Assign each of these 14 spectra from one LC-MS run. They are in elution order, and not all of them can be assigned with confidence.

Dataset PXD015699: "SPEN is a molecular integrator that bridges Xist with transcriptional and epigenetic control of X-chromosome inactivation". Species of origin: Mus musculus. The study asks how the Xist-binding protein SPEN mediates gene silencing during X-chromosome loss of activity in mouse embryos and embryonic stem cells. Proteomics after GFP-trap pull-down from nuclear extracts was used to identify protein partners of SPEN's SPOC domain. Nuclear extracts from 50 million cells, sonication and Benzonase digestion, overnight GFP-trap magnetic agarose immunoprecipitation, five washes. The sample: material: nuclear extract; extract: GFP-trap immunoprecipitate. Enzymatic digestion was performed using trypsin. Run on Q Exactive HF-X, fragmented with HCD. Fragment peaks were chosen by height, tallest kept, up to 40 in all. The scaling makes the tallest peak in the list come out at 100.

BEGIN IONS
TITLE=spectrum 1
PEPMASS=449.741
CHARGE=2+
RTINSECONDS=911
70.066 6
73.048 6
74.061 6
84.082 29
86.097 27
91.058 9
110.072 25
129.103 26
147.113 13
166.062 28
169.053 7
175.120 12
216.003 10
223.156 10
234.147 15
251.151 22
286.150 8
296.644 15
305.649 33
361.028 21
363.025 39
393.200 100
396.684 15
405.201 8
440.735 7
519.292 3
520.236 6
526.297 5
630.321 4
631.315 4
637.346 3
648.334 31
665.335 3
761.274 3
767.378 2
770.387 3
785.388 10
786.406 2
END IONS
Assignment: IHERESK [99%]
Labelled peaks: 147.11 = y1; 234.15 = y2; 519.29 = y4; 648.33 = y5; 785.39 = y6; 393.20 = y6++; 251.15 = b2; 665.34 = b5; 129.10 = y1-H2O; 630.32 = y5-H2O; 767.38 = y6-H2O; 223.16 = a2; 637.35 = a5; 440.74 = prec-H2O++; 286.15 = int ER; 84.08 = Imm-K-NH3; 86.10 = Imm-L/I; 110.07 = Imm-H

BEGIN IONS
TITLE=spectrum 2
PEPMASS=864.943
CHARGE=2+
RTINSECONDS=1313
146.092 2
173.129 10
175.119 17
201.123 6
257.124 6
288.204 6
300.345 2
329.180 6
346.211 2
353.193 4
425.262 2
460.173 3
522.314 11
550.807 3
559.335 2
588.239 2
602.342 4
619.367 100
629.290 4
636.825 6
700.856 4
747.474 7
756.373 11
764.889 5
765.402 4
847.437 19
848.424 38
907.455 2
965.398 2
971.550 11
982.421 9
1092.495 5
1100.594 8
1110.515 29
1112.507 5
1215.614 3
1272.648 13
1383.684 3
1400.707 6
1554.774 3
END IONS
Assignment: SLQQGDEHSKPPHLR [99%]
Labelled peaks: 175.12 = y1; 288.20 = y2; 425.26 = y3; 522.31 = y4; 619.37 = y5; 971.55 = y8; 1100.59 = y9; 550.81 = y9++; 1215.61 = y10; 1272.65 = y11; 636.83 = y11++; 1400.71 = y12; 700.86 = y12++; 764.89 = y13++; 201.12 = b2; 329.18 = b3; 629.29 = b6; 982.42 = b9; 1110.52 = b10; 1554.77 = b14; 602.34 = y5-NH3; 1383.68 = y12-NH3; 756.37 = y13-NH3++; 965.40 = b9-NH3; 1092.50 = b10-H2O; 173.13 = a2; 257.12 = int QQ; 353.19 = int HSK

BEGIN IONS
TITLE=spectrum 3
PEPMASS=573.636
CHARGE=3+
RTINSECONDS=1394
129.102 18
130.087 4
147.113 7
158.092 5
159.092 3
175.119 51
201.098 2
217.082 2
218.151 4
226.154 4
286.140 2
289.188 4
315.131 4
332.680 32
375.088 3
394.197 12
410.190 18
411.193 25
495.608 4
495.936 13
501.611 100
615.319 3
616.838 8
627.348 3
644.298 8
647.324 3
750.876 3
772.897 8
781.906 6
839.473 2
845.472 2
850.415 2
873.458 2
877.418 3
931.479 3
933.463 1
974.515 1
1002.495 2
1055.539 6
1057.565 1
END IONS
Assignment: TDNRKPLTEGRFER [90%]
Labelled peaks: 175.12 = y1; 332.68 = y5++; 616.84 = y10++; 501.61 = y12+++; 217.08 = b2; 615.32 = b5; 1055.54 = b9; 772.90 = b13++; 158.09 = y1-NH3; 647.32 = y5-NH3; 877.42 = y7-NH3

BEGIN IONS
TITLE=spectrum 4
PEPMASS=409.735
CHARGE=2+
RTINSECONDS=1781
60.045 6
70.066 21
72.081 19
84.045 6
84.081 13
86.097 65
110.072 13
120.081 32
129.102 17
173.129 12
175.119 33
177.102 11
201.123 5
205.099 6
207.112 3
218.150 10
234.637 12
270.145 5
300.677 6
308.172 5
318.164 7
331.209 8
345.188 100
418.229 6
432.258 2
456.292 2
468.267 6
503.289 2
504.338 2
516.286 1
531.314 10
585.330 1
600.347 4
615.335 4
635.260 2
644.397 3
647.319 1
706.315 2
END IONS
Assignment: SSILAEAK [99%]
Labelled peaks: 218.15 = y2; 418.23 = y4; 531.31 = y5; 644.40 = y6; 129.10 = y1-H2O; 201.12 = y2-NH3; 270.15 = b3-H2O; 60.05 = a1; 84.05 = Imm-E-H2O; 84.08 = Imm-K-NH3; 86.10 = Imm-L/I

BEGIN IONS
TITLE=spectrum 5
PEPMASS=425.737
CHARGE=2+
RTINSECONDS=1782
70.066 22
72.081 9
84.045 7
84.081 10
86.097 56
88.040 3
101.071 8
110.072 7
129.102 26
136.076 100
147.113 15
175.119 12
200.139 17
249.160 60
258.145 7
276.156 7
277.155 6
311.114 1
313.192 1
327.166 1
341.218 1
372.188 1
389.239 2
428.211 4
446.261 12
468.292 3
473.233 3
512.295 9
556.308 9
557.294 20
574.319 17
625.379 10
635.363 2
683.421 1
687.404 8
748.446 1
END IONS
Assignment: YIQGLEK [50%]; else YLQGLEK [50%]
I/L variants: identical fragment masses.
Labelled peaks under the best match: 147.11 = y1; 276.16 = y2; 389.24 = y3; 446.26 = y4; 574.32 = y5; 687.40 = y6; 277.16 = b2; 129.10 = y1-H2O; 258.15 = y2-H2O; 556.31 = y5-H2O; 557.29 = y5-NH3; 249.16 = a2; 428.21 = int QGLE; 84.05 = Imm-E-H2O; 84.08 = Imm-K-NH3; 86.10 = Imm-L/I; 101.07 = Imm-Q; 136.08 = Imm-Y
Another precursor seems to contribute: GGEKTPVSGSLKSPVPR/4 at m/z 424.74, with 175.12 = y1; 372.19 = b4; 468.29 = y4; 473.23 = b5; 683.42 = y6

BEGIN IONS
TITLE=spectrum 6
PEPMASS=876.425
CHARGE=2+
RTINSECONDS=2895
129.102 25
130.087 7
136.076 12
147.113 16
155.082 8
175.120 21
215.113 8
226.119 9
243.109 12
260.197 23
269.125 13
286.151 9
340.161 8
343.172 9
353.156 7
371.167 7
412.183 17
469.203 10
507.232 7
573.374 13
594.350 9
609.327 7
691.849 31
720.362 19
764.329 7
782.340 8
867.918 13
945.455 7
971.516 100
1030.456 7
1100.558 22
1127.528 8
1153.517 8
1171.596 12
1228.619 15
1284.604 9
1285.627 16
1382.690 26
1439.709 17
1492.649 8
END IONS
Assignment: DKFNECGHVLYADIK [90%]
Labelled peaks: 147.11 = y1; 260.20 = y2; 609.33 = y5; 1030.46 = b9; 1492.65 = b13; 129.10 = y1-H2O; 130.09 = y1-NH3; 1100.56 = y10-H2O; 226.12 = b2-H2O; 867.92 = prec-NH3++; 136.08 = Imm-Y

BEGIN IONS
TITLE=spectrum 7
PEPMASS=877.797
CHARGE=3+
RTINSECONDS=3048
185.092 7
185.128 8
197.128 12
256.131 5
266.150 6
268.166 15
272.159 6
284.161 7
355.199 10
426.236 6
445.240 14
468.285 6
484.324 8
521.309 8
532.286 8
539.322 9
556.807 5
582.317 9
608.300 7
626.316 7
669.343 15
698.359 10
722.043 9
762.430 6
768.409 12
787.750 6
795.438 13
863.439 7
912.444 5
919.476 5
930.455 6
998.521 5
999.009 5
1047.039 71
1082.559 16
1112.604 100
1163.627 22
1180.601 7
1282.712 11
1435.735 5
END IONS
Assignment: LASPVAPGTLTTSGGSAPAQVVHTQQR [90%]
Labelled peaks: 532.29 = y4; 669.34 = y5; 768.41 = y6; 1163.63 = y10; 582.32 = y10++; 1435.74 = y14; 919.48 = y18++; 998.52 = y20++; 1047.04 = y21++; 1082.56 = y22++; 185.13 = b2; 272.16 = b3; 468.29 = b5; 539.32 = b6; 521.31 = b6-H2O; 185.09 = int SP; 197.13 = int PV; 256.13 = int ASP; 266.15 = int SPV-H2O; 268.17 = int PVA; 284.16 = int SPV; 355.20 = int ASPV

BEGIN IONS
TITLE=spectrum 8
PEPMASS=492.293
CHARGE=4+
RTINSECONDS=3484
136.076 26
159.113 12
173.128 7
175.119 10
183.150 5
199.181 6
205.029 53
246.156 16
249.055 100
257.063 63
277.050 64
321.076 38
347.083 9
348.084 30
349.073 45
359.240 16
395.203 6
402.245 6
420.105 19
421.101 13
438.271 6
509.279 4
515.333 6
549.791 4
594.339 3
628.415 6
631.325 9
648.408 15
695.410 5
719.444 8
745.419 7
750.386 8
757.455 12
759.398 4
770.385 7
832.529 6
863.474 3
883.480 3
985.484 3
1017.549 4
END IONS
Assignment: LGSHLQNLATVIAPIYKK [90%]
Labelled peaks: 438.27 = y3; 648.41 = y5; 719.44 = y6; 832.53 = y7; 395.20 = b4; 750.39 = b7; 863.47 = b8; 1017.55 = b10-H2O; 509.28 = b10-H2O++; 136.08 = Imm-Y

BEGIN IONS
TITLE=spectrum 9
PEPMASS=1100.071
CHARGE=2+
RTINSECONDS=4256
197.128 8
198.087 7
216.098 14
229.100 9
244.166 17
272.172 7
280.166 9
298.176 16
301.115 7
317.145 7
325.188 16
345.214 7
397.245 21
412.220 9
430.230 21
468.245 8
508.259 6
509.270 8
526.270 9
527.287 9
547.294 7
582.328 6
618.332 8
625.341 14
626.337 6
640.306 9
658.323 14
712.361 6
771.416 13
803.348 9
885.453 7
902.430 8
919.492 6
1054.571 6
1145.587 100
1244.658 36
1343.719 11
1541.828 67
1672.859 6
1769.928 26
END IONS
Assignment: LTQSPMPTVVPETTVAMATPK [99%]
Labelled peaks: 244.17 = y2; 345.21 = y3; 547.29 = y5; 618.33 = y6; 919.49 = y9; 1145.59 = y11; 1244.66 = y12; 1343.72 = y13; 1541.83 = y15; 771.42 = y15++; 1672.86 = y16; 1769.93 = y17; 885.45 = y17++; 430.23 = b4; 527.29 = b5; 658.32 = b6; 1054.57 = b10; 197.13 = b2-H2O; 325.19 = b3-H2O; 412.22 = b4-H2O; 509.27 = b5-H2O; 640.31 = b6-H2O; 198.09 = int QS-H2O; 216.10 = int QS; 229.10 = int PM; 280.17 = int PTV-H2O; 298.18 = int PTV; 317.15 = int TQS; 397.25 = int PTVV; 526.27 = int PMPTV; 625.34 = int PMPTVV

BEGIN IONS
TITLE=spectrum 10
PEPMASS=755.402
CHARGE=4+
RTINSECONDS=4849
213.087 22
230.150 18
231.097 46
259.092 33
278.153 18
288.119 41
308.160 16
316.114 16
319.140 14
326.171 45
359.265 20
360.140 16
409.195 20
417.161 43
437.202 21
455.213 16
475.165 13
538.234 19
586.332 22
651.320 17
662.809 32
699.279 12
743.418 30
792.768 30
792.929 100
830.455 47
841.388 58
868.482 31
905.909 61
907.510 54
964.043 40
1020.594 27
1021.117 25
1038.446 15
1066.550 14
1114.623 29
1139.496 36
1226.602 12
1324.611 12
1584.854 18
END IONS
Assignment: TGEEINFGMLITKPASEGATLRVEDLVK [90%]
Labelled peaks: 359.27 = y3; 1584.85 = y15; 792.93 = y15++; 907.51 = y17++; 964.04 = y18++; 1020.59 = y19++; 1114.62 = y21++; 743.42 = y21+++; 830.46 = y23+++; 288.12 = b3; 417.16 = b4; 316.11 = int GEE; 319.14 = int NFG

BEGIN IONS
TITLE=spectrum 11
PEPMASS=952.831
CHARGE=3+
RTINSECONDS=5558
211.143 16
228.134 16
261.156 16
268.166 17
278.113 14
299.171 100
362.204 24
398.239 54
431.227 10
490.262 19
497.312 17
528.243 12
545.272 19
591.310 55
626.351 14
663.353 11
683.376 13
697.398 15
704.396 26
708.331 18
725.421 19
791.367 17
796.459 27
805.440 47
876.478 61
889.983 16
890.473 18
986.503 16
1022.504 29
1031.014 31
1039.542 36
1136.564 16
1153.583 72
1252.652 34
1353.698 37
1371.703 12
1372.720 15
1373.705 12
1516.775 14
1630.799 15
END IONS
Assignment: GIQVVDLAPLGYNYTVNYATLTQTNK [99%]
Labelled peaks: 261.16 = y2; 362.20 = y3; 490.26 = y4; 591.31 = y5; 704.40 = y6; 805.44 = y7; 876.48 = y8; 1039.54 = y9; 1153.58 = y10; 1252.65 = y11; 1353.70 = y12; 1516.78 = y13; 1630.80 = y14; 1031.01 = y18++; 299.17 = b3; 398.24 = b4; 497.31 = b5; 725.42 = b7; 796.46 = b8; 1022.50 = y9-NH3; 1136.56 = y10-NH3; 211.14 = int PL; 228.13 = int QV; 268.17 = int PLG; 278.11 = int YN; 431.23 = int PLGY; 545.27 = int PLGYN; 708.33 = int PLGYNY

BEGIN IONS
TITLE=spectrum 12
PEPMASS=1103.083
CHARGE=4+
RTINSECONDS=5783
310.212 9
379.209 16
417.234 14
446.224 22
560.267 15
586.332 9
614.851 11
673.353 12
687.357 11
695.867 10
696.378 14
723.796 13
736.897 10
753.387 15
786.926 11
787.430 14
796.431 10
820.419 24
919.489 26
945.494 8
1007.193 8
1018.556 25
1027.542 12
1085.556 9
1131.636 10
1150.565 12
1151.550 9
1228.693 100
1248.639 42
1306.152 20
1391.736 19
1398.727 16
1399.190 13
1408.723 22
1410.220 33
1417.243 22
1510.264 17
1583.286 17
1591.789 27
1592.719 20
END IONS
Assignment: QIIDQDKHALLDVTPNAVDRLNYAQWYPIVVFLNPDSK [90%]
Labelled peaks: 446.22 = y4; 560.27 = y5; 673.35 = y6; 820.42 = y7; 919.49 = y8; 1018.56 = y9; 1131.64 = y10; 1228.69 = y11; 614.85 = y11++; 1391.74 = y12; 696.38 = y12++; 1410.22 = y24++; 1510.26 = y26++; 1007.19 = y26+++; 695.87 = b12++; 687.36 = b12-NH3++; 736.90 = b13-NH3++; 786.93 = b14-H2O++; 310.21 = int PIV; 787.43 = b14-H2O++ isotope

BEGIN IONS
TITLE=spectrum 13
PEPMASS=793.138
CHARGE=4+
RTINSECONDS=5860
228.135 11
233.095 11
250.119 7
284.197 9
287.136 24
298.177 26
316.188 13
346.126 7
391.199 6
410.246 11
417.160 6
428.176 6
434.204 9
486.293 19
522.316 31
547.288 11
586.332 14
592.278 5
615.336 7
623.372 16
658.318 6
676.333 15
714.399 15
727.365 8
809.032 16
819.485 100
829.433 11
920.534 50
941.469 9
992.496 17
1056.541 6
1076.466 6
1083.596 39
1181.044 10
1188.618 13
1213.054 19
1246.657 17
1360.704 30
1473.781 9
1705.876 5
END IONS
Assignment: SQAFLEMASEEAAVTMINYYTPVTPHLR [90%]
Labelled peaks: 522.32 = y4; 819.49 = y7; 410.25 = y7++; 920.53 = y8; 1083.60 = y9; 1246.66 = y10; 1360.70 = y11; 1473.78 = y12; 1705.88 = y14; 287.14 = b3; 434.20 = b4; 547.29 = b5; 676.33 = b6; 658.32 = b6-H2O; 1076.47 = b10-H2O; 228.14 = int IN; 233.10 = int TM; 298.18 = int TPV; 346.13 = int SEE; 391.20 = int INY; 417.16 = int ASEE

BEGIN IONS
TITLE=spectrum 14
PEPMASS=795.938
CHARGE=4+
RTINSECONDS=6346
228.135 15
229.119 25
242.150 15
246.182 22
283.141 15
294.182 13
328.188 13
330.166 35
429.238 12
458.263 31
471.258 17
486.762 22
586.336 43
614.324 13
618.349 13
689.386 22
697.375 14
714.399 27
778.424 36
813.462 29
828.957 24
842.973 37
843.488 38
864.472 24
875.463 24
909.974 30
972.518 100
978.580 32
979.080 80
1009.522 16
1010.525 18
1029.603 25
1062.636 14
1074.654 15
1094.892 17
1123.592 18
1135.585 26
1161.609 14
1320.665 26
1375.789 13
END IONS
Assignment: QLGLEGAAWTLLENPGQLNLLSYIKPDVK [60%]
Labelled peaks: 246.18 = y2; 458.26 = y4; 1062.64 = y9; 842.97 = y15++; 242.15 = b2; 1009.52 = b10-H2O; 1123.59 = b11-NH3; 1010.53 = b10-H2O isotope